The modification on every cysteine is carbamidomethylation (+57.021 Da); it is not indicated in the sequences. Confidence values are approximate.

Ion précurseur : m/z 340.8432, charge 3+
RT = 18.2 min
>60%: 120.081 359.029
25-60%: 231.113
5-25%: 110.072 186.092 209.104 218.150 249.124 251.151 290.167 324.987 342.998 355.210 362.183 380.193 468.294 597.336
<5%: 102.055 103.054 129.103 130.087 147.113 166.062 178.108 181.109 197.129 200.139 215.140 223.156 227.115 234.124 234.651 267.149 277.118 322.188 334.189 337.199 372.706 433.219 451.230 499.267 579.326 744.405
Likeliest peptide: EFFELHAK 0.99
Modifications: none
Formula: C49H69N11O13
Precursor mass error: +0.1 ppm
Backbone bonds with an ion: 6 of 7
Organism: Vibrio cholerae
Residues whose order the peaks leave open: E1-F2
Marked peaks: {"102.06": "a1", "110.07": "Imm-H", "120.08": "Imm-F", "129.10": "y1-H2O", "130.09": "y1-NH3", "147.11": "y1", "178.11": "y3^2", "181.11": "HA-CO internal", "200.14": "y2-H2O", "209.10": "HA internal", "218.15": "y2", "223.16": "LH-CO internal", "234.65": "y4^2", "249.12": "a2", "251.15": "LH internal", "277.12": "b2", "290.17": "y5-H2O^2", "322.19": "LHA internal", "337.20": "y3-H2O", "355.21": "y3", "362.18": "ELH-H2O internal", "372.71": "y6^2", "380.19": "ELH internal", "451.23": "ELHA internal", "468.29": "y4", "579.33": "y5-H2O", "597.34": "y5", "744.41": "y6"}

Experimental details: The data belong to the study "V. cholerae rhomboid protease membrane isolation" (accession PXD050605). In terms of species, the sample is from Vibrio cholerae O1 biovar El Tor str. N16961. Sample details: strain: N16961; material: membrane fraction; fraction: gel band 10. Digestion protease: trypsin. The instrument used was Orbitrap Fusion Lumos.